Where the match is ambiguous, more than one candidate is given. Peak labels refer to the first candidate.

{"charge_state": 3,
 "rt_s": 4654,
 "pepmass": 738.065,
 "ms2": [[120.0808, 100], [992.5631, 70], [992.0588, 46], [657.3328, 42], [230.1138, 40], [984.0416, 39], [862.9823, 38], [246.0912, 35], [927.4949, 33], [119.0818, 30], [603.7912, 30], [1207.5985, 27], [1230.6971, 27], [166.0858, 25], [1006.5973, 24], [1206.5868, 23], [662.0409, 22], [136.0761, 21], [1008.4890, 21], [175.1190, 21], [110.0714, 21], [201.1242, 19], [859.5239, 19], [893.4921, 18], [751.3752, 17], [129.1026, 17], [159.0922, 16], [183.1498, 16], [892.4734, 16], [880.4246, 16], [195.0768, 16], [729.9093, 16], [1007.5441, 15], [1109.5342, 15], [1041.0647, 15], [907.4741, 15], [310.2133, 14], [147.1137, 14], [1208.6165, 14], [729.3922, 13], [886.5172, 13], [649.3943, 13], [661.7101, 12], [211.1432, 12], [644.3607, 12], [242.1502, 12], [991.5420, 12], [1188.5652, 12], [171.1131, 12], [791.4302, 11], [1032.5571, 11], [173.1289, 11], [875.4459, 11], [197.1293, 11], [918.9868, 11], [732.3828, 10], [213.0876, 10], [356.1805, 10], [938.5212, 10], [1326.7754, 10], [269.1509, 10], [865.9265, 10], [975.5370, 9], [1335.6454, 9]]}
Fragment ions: 175.1190 y(1) +R; 751.3752 y(6); 880.4246 y(7) +E; 1008.4890 y(8) +Q; 1109.5342 y(9) +T; 1206.5868 y(10) +P; 603.7912 y(10)(2+); 211.1432 b(2) +LP; 310.2133 b(3) +V; 649.3943 b(6) +LPE; 859.5239 b(8) +PL; 1006.5973 b(9) +F; 1188.5652 y(10)-18; 1335.6454 y(11)-18; 183.1498 a(2); 732.3828 parent-17(3+); 120.0808 F immonium; 1207.5985 y(10) iso1
Match: LPVLPEPLFPTQENFDVTR (confidence 90%)
Theoretical neutral mass: 2211.1576 Da; Intensity explained: 31%; Backbone bonds with an ion: 10 of 18; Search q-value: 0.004; Protein match: Protein AMBP (LOC118284630, A0A2U9CEV4); Position in protein: 22-40; Taxon: Scophthalmus maximus; Peptide ends: one end was not made by the enzyme; Order not fixed by the main ion series: L1-P2, L4-E6, P7-L8, N14-T18

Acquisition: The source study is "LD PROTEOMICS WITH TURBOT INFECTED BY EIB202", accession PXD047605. The sample under study is from Scophthalmus maximus. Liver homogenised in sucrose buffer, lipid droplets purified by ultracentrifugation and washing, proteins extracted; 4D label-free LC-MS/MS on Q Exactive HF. The sample: material: liver lipid droplets; time: 48 hours post-injection; treatment: PBS injection (control). Digestion protease: trypsin. The measurements used Q Exactive HF as the mass spectrometer and HCD for fragmentation.